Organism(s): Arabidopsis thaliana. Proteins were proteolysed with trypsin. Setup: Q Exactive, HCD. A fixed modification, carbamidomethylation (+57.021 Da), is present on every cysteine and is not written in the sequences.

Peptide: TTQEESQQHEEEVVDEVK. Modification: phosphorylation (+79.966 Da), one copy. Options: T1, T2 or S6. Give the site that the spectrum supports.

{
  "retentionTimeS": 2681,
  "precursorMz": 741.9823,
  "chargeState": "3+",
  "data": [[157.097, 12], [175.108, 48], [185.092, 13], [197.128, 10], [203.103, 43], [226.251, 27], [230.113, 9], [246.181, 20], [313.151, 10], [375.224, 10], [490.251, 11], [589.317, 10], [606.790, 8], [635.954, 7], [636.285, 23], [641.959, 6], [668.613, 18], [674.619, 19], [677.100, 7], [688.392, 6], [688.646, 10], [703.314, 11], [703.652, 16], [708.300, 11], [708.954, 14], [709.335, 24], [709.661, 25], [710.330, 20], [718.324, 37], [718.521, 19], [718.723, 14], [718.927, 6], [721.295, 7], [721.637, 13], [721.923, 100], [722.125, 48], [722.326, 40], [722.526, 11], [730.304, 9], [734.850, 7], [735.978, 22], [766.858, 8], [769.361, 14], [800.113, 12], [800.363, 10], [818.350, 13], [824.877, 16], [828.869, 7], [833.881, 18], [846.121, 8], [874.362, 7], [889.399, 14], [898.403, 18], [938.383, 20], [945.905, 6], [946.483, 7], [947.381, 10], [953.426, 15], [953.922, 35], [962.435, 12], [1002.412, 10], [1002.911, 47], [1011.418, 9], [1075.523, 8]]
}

With the modification on S6 there is a fit to b2 at 203.103, y13^2 at 818.350 and y15^2 at 947.381; with it on T2 there is not. b2 at 203.103, y13^2 at 818.350 and y15^2 at 947.381 will fit S6 but will not fit T1. With the modification at S6, the peptide reads TTQEES[Phospho]QQHEEEVVDEVK.

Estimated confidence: 0.99
Explained peaks: {"175.108": "a2", "1002.911": "y16-NH3^2", "203.103": "b2", "735.978": "parent-H2O^3", "246.181": "y2", "938.383": "y15-H2O^2", "674.619": "y16^3", "833.881": "y14-H3PO4^2", "898.403": "y15-H3PO4^2", "769.361": "y13-H3PO4^2", "185.092": "b2-H2O", "818.350": "y13^2", "962.435": "y16-H3PO4^2", "490.251": "y4", "708.300": "y17^3", "1002.412": "y16-H2O^2", "375.224": "y3", "589.317": "y5", "947.381": "y15^2", "313.151": "b3-H2O", "1011.418": "y16^2", "1075.523": "y9", "606.790": "y10^2", "734.850": "y12^2", "874.362": "y14-NH3^2", "946.483": "y8", "688.392": "y6"}